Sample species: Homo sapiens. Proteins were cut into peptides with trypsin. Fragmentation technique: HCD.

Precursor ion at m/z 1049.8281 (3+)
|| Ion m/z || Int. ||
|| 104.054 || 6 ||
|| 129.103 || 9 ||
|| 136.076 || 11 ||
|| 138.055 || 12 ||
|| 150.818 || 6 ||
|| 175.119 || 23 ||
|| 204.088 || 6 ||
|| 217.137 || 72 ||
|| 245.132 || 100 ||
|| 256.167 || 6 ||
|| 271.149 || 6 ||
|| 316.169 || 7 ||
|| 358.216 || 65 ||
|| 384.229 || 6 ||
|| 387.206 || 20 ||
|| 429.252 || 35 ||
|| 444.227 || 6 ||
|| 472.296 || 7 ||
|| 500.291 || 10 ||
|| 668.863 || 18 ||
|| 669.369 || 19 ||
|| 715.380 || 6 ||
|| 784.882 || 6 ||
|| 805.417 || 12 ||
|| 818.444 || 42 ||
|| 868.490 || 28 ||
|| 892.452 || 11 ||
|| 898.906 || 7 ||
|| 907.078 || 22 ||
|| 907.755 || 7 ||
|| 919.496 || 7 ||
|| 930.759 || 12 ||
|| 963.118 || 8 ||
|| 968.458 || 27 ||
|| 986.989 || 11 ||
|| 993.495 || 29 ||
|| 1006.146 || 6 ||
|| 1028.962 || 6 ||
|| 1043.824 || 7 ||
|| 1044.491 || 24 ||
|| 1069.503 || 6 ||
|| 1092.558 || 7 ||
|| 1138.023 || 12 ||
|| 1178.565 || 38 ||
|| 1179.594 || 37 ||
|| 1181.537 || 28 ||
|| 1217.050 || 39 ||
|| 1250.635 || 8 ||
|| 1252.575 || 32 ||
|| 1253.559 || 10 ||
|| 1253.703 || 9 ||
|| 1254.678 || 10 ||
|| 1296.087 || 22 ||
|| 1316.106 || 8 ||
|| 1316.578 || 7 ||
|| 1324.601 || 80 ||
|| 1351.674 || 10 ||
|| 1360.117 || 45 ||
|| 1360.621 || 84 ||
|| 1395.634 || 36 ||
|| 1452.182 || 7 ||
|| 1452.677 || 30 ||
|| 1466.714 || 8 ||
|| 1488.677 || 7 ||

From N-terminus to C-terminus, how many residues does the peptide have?
Number of residues: 32.

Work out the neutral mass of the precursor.
3146.462 Da, calculated as (m/z − 1.00728) × 3.

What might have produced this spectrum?
MLLAAGSAASGNNHRDDDTASVTSLNSSATGR (99%)

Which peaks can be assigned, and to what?
y1 = 175.119, y8 = 805.417, y9 = 892.452, y10 = 993.495, y11 = 1092.558, y12 = 1179.594, y13 = 1250.635, y14 = 1351.674, y15 = 1466.714, y22^2 = 1138.023, y23^2 = 1181.537, y24^2 = 1217.050, y25^2 = 1252.575, y26^2 = 1296.087, y27^2 = 1324.601, y28^2 = 1360.117, y29^2 = 1395.634, y29^3 = 930.759, y30^2 = 1452.182, y30^3 = 968.458, y31^3 = 1006.146, b2 = 245.132, b3 = 358.216, b4 = 429.252, b5 = 500.291, b8 = 715.380, b18^2 = 898.906, a2 = 217.137, a5 = 472.296, precursor-H2O^3 = 1043.824, int. LAA = 256.167, Imm-M = 104.054, y28^2 13C = 1360.621